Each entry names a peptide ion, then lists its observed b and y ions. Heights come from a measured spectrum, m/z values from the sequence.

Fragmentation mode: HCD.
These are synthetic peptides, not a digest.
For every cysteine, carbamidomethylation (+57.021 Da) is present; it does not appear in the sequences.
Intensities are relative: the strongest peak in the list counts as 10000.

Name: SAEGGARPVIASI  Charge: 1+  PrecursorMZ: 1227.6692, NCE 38
159.076  3184 [b2]
219.134  1423 [y2]
288.119  1736 [b3]
290.171  1019 [y3]
345.140  798 [b4]
402.162  2384 [b5]
473.199  2678 [b6]
599.376  2228 [y6]
629.300  10000 [b7]
755.477  1005 [y7]
825.421  786 [b9]
883.536  808 [y9]
940.557  7329 [y10]
1009.543  1069 [b11]
1096.575  2048 [b12]

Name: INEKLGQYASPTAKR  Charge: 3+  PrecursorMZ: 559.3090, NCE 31
175.119  1154 [y1]
228.134  1842 [b2]
238.153  117 [y4(2+)]
286.679  4419 [y5(2+)]
303.214  289 [y2]
328.192  80 [b6(2+)]
330.195  2578 [y6(2+)]
357.177  676 [b3]
365.714  518 [y7(2+)]
374.251  562 [y3]
392.222  447 [b7(2+)]
447.246  668 [y8(2+)]
473.753  1233 [b8(2+)]
475.299  1365 [y4]
485.272  962 [b4]
509.272  487 [b9(2+)]
511.275  71 [y9(2+)]
539.786  959 [y10(2+)]
552.788  247 [b10(2+)]
572.352  10000 [y5]
596.328  1229 [y11(2+)]
598.356  419 [b5]
655.377  268 [b6]
659.383  7354 [y6]
660.375  3784 [y12(2+)]
724.896  2952 [y13(2+)]
730.421  3281 [y7]
781.918  5381 [y14(2+)]
783.436  2021 [b7]
893.484  1455 [y8]
946.499  620 [b8]
1017.536  409 [b9]
1021.543  180 [y9]
1078.564  906 [y10]
1104.568  278 [b10]
1191.648  581 [y11]

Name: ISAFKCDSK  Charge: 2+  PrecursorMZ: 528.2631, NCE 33
147.113  7466 [y1]
201.123  3359 [b2]
234.145  9932 [y2]
272.160  693 [b3]
319.152  472 [y5(2+)]
349.172  715 [y3]
392.687  1824 [y6(2+)]
428.205  3501 [y7(2+)]
471.721  10000 [y8(2+)]
509.202  3931 [y4]
637.297  4312 [y5]
784.366  4771 [y6]
822.381  3225 [b7]
855.403  5537 [y7]
942.435  7383 [y8]

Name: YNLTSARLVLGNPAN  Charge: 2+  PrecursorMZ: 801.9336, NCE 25
133.061  516 [y1]
204.098  189 [y2]
278.114  2922 [b2]
301.151  10000 [y3]
391.198  1110 [b3]
415.194  803 [y4]
472.215  1160 [y5]
492.245  513 [b4]
556.315  1771 [y11(2+)]
566.330  201 [b10(2+)]
585.299  1613 [y6]
594.840  340 [b11(2+)]
651.862  2382 [b12(2+)]
684.367  324 [y7]
700.388  1289 [b13(2+)]
735.907  1787 [b14(2+)]
806.416  448 [b7]
919.500  652 [b8]
953.553  344 [y9]
1018.568  3879 [b9]
1024.590  570 [y10]
1111.622  894 [y11]
1131.652  4731 [b10]
1188.674  1393 [b11]
1212.670  916 [y12]
1302.716  8311 [b12]
1325.754  516 [y13]

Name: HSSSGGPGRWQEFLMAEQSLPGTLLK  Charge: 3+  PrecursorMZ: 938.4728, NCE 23
147.113  1859 [y1]
225.098  5435 [b2]
260.197  1431 [y2]
373.281  762 [y3]
569.263  621 [b11(2+)]
628.403  10000 [y6]
633.784  1210 [b12(2+)]
644.352  756 [y12(2+)]
707.318  3494 [b13(2+)]
741.487  1698 [y7]
763.860  6890 [b14(2+)]
828.519  2939 [y8]
829.381  5693 [b15(2+)]
864.899  4021 [b16(2+)]
929.420  7134 [b17(2+)]
956.578  2161 [y9]
993.450  3240 [b18(2+)]
1036.966  3665 [b19(2+)]
1093.508  6294 [b20(2+)]
1156.657  2939 [y11]
1179.617  734 [y21(2+)]
1251.644  1394 [y23(2+)]
1277.611  1517 [b24(2+)]
1287.698  2480 [y12]
1295.160  3516 [y24(2+)]
1334.153  952 [b25(2+)]
1338.676  2781 [y25(2+)]
1400.782  624 [y13]
1526.714  909 [b14]

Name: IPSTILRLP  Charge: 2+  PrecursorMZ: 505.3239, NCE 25
116.071  427 [y1]
211.144  900 [b2]
391.250  792 [b7(2+)]
448.782  10000 [y8(2+)]
498.340  1108 [y4]
611.424  701 [y5]
712.472  693 [y6]
799.504  3452 [y7]
896.556  1500 [y8]

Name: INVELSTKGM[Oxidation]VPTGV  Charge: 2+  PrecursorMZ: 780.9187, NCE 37
118.086  119 [y1]
175.108  206 [y2]
228.134  10000 [b2]
276.155  1642 [y3]
327.203  2290 [b3]
373.208  5073 [y4]
456.245  1364 [b4]
472.277  544 [y5]
569.329  336 [b5]
656.361  231 [b6]
804.428  194 [y8]
905.476  222 [y9]
942.525  551 [b9]
992.508  629 [y10]
1089.561  925 [b10]
1105.592  235 [y11]

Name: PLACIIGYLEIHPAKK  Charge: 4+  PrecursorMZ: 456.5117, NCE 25
147.113  401 [y1]
211.144  231 [b2]
275.208  86 [y2]
282.181  493 [b3]
347.224  81 [y6(2+)]
411.745  481 [y7(2+)]
423.584  68 [y11(3+)]
442.212  2593 [b4]
443.298  1296 [y4]
468.287  1949 [y8(2+)]
549.819  906 [y9(2+)]
555.296  4829 [b5]
578.330  10000 [y10(2+)]
580.357  770 [y5]
634.872  1030 [y11(2+)]
668.380  118 [b6]
693.441  777 [y6]
725.401  200 [b7]
822.483  988 [y7]
935.567  582 [y8]

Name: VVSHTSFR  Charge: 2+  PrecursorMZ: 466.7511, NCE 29
175.119  868 [y1]
199.144  1978 [b2]
286.176  77 [b3]
322.187  121 [y2]
324.167  2878 [y5(2+)]
367.683  5537 [y6(2+)]
409.219  1034 [y3]
417.217  2423 [y7(2+)]
423.235  133 [b4]
510.267  4421 [y4]
647.326  1841 [y5]
734.358  10000 [y6]
758.383  97 [b7]
833.426  884 [y7]

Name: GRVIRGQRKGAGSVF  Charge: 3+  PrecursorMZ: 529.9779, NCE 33
166.086  10000 [y1]
214.130  746 [b2]
265.155  1696 [y2]
291.695  2061 [b5(2+)]
411.235  932 [y8(2+)]
462.286  1289 [b8(2+)]
526.333  1789 [b9(2+)]
638.368  1015 [y12(2+)]
665.362  842 [y7]
687.902  3658 [y13(2+)]
711.924  3055 [b14(2+)]
1006.543  984 [y10]